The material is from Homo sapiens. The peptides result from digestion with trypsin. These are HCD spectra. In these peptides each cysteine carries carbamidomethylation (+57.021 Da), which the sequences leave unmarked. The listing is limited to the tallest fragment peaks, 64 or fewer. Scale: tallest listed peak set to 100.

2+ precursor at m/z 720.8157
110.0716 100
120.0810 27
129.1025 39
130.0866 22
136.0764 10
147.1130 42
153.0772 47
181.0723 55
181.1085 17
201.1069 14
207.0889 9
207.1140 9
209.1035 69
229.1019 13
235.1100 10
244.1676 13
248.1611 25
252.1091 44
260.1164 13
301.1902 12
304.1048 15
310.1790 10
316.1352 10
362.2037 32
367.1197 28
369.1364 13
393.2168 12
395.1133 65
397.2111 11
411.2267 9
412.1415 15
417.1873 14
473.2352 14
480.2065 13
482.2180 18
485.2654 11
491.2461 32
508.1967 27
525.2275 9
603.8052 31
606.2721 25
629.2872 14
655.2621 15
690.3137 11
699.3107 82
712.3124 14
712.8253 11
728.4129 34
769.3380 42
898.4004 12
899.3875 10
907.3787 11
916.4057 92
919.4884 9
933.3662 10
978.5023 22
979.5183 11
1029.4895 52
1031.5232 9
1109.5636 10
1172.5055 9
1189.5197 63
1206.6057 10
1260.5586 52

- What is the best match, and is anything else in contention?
  1. [Carbamyl]-HACIFYDENTK, probability 99%

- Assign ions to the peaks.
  {"110.07": "immonium H", "120.08": "immonium F", "129.10": "y1-18", "130.09": "y1-17", "136.08": "immonium Y", "147.11": "y1", "153.08": "a1", "181.07": "b1", "248.16": "y2", "252.11": "b2", "362.20": "y3", "412.14": "b3", "473.24": "y4-18", "491.25": "y4", "525.23": "b4", "606.27": "y5", "769.34": "y6", "898.40": "y7-18", "899.39": "y7-17", "916.41": "y7", "1029.49": "y8", "1189.52": "y9", "1260.56": "y10"}